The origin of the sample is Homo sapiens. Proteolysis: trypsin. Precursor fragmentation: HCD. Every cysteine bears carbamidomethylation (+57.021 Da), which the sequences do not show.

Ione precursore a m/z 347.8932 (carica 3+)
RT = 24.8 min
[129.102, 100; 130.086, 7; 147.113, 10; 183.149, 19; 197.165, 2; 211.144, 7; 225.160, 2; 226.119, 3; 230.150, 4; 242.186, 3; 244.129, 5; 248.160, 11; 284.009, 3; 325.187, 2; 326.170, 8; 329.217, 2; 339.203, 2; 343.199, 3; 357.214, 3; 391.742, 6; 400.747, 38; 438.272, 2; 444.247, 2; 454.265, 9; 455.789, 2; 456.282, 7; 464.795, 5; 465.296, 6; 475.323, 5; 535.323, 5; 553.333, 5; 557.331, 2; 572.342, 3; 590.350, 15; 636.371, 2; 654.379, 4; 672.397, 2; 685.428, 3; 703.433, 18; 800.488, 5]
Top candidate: LKPLDKVTK (prob. 99%)
Chemical formula: C48H88N12O13
Calculated monoisotopic mass: 1040.6594 Da
Intensity explained: 91%
Bonds covered: 7 of 8
Species: Homo sapiens
Measured neutral mass: 1040.658 Da
Order not fixed by the main ion series: K6-V7
Fragment ions:
- y1-H2O, 129.102
- y1-NH3, 130.086
- y1, 147.113
- internal-PL-CO, 183.149
- internal-PL, 211.144
- b2-NH3, 225.160
- y2-H2O, 230.150
- b2, 242.186
- internal-DK, 244.129
- y2, 248.160
- internal-PLD, 326.170
- y3-H2O, 329.217
- internal-DKV, 343.199
- internal-LDK, 357.214
- y7-H2O++, 391.742
- y7++, 400.747
- internal-DKVT, 444.247
- internal-KPLD, 454.265
- y8-H2O++, 455.789
- y8-NH3++, 456.282
- y8++, 464.795
- y4, 475.323
- internal-PLDKV, 553.333
- y5-H2O, 572.342
- y5, 590.350
- internal-PLDKVT, 654.379
- y6-H2O, 685.428
- y6, 703.433
- y7, 800.488